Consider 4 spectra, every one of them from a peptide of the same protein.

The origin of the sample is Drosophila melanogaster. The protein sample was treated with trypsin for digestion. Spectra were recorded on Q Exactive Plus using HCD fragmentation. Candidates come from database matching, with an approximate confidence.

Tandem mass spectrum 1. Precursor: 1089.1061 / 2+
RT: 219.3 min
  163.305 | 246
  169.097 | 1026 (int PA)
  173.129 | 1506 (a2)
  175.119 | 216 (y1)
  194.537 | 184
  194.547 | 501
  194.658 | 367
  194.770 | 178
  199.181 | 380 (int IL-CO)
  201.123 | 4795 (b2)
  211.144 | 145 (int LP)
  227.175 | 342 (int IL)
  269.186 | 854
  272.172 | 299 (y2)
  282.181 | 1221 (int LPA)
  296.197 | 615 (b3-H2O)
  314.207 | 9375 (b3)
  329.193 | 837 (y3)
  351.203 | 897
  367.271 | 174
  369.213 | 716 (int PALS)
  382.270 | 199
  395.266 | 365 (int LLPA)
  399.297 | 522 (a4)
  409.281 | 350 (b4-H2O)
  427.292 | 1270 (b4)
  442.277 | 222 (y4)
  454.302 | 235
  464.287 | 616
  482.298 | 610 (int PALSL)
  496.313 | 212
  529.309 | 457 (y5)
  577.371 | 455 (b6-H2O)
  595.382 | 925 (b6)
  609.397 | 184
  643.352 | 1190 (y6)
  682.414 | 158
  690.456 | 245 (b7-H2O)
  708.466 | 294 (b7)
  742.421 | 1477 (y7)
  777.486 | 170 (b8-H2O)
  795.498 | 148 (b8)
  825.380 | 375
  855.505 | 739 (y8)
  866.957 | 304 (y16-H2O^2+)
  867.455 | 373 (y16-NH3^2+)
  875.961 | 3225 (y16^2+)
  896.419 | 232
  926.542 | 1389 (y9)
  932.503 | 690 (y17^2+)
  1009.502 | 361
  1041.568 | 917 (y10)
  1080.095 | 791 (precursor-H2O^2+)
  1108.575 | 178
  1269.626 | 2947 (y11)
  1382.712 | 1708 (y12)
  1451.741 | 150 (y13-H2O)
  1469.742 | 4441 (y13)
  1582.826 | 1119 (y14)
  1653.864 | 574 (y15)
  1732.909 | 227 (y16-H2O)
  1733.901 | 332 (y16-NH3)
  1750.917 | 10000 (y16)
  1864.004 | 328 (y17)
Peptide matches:
  SILLPALSLC[+125.0477]DAIVNSLGPR [0.99]

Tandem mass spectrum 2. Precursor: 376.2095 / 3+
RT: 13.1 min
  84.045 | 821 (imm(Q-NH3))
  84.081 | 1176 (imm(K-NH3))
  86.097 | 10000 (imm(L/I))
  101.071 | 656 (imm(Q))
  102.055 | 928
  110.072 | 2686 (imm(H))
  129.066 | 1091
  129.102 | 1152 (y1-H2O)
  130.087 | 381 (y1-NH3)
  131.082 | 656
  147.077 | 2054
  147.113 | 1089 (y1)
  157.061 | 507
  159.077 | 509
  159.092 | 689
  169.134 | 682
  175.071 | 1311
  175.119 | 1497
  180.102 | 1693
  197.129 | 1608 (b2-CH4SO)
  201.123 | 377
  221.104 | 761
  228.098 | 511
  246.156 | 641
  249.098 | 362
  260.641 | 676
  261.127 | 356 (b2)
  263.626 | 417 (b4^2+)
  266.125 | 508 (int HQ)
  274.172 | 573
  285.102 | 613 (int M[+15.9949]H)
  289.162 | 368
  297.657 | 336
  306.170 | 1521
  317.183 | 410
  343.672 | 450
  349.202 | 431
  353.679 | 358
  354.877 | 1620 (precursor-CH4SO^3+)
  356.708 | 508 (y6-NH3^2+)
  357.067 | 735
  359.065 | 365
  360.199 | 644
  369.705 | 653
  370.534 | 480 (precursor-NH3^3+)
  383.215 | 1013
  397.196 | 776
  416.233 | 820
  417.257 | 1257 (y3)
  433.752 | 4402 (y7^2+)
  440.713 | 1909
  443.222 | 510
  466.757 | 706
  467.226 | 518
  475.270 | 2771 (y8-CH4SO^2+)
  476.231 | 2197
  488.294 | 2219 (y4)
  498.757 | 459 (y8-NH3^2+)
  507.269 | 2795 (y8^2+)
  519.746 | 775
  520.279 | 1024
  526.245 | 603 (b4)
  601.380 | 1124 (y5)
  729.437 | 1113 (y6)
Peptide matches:
  LM[+15.9949]HQLANRK [0.99]

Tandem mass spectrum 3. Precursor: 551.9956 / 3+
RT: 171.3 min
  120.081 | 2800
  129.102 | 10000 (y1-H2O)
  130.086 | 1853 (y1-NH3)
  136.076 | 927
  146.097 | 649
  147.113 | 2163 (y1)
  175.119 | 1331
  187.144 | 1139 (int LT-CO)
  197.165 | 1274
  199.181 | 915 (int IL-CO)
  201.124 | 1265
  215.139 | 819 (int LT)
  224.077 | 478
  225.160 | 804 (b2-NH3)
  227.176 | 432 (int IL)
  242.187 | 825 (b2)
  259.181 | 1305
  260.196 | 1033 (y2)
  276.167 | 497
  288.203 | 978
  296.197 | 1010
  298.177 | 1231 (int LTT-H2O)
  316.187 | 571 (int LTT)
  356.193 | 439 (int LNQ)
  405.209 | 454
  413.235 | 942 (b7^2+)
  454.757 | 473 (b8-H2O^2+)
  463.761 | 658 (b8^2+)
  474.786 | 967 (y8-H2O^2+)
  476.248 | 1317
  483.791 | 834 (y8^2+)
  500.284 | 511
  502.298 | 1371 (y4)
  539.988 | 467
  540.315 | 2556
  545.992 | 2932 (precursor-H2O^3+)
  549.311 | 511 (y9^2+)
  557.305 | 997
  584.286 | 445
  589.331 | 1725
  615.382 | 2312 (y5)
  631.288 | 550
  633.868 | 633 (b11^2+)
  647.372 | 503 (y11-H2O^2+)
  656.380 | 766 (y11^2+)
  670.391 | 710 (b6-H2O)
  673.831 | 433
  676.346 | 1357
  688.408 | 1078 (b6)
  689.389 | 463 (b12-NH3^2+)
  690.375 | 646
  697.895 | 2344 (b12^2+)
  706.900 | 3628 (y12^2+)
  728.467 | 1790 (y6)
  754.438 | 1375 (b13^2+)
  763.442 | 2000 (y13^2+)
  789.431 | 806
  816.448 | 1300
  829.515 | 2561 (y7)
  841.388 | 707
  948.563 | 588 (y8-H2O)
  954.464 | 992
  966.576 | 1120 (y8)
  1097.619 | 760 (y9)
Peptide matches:
  KLTTIMHTILNQLK [0.99]

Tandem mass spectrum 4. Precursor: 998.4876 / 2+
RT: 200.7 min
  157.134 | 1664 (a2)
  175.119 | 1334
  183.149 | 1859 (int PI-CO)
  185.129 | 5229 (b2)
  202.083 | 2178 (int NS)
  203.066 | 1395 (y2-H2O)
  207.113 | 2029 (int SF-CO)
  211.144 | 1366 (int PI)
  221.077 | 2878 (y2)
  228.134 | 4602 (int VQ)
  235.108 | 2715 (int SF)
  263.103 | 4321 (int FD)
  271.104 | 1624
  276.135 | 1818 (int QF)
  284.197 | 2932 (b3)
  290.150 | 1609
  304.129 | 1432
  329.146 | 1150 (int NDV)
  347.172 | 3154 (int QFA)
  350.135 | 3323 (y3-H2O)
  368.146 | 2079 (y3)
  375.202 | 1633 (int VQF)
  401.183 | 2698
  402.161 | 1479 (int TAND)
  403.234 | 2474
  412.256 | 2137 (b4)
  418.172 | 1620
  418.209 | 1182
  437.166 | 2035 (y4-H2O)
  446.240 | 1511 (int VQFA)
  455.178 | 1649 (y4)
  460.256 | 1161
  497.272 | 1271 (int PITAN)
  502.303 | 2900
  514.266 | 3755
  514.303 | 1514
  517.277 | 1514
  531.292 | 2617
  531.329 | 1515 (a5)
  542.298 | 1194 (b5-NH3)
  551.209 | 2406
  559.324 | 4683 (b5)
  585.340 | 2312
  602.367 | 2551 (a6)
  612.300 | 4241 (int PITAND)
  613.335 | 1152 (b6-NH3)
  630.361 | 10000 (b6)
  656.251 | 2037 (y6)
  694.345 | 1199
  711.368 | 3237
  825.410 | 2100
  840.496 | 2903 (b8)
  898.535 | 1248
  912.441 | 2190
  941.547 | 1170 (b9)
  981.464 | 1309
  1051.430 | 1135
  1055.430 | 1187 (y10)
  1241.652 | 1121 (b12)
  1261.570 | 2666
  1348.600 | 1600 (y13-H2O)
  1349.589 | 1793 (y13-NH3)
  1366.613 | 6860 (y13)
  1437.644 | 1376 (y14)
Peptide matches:
  ALVQFAPITANDVNSSFDS [0.99]

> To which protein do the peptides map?
Nuclear pore complex protein Nup205 (Nup205, Q8IQV9).